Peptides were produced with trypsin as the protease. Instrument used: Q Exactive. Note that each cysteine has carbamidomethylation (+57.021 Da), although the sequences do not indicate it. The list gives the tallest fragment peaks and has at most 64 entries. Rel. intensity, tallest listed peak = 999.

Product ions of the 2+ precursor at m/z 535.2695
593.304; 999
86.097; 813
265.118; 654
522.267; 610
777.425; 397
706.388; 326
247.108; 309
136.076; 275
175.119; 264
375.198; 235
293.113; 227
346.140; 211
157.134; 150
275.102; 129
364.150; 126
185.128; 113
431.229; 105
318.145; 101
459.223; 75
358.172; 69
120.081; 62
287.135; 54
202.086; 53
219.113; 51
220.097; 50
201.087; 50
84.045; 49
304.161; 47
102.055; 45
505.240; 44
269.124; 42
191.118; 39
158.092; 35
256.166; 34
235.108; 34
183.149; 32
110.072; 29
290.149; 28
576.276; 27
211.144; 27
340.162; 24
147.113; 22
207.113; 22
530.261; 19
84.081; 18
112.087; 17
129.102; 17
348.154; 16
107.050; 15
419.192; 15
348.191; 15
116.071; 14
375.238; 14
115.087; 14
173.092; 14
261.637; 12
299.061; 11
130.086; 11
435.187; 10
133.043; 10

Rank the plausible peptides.
1. EYALAFAER [99%]

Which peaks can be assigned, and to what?
imm E-H2O	84.045
imm L/I	86.097
a(1)	102.055
imm R-NH3	112.087
imm F	120.081
imm Y	136.076
int AL-CO	157.134
y(1)-NH3	158.092
int AE-CO	173.092
y(1)	175.119
int AL	185.128
int AF-CO	191.118
int AE	201.087
int YA-CO	207.113
int AF	219.113
int YA	235.108
int ALA	256.166
y(4)(2+)	261.637
a(2)	265.118
b(2)-H2O	275.102
y(2)-NH3	287.135
int AFA	290.149
b(2)	293.113
y(2)	304.161
b(3)-H2O	346.140
int FAE	348.154
int YAL	348.191
y(3)-NH3	358.172
b(3)	364.150
y(3)	375.198
int AFAE	419.192
b(4)-H2O	459.223
y(4)-NH3	505.240
y(4)	522.267
b(5)-H2O	530.261
y(5)-NH3	576.276
y(5)	593.304
y(6)	706.388
y(7)	777.425

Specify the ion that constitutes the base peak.
What appears at m/z 593.304 is y(5), namely the last 5 residues (AFAER), charge 1+.

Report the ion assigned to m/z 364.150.
The peak at m/z 364.150 is the ion b(3), which here means the first 3 residues (EYA), charge 1+.